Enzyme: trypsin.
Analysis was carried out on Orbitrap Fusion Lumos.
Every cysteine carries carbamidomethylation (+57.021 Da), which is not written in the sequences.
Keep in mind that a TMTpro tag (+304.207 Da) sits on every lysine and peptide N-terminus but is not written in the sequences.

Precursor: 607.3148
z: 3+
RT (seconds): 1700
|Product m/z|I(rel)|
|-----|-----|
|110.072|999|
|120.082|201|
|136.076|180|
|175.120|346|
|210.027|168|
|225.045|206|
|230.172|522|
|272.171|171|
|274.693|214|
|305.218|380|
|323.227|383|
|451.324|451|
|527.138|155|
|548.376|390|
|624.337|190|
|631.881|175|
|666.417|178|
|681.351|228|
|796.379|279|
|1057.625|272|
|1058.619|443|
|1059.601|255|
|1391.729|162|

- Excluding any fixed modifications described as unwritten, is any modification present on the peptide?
  Modifications to report: none.

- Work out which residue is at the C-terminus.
  It is lysine (K).

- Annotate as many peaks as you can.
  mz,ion
451.324,y_1 +K
548.376,y_2 +P
274.693,y_2^2
624.337,b_3 +DGF
681.351,b_4 +G
796.379,b_5 +D
120.082,immonium F
305.218,tag ion

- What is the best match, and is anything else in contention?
  DGFGDTCQSPK (prob. 99%)

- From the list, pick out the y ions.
  y1 and y2.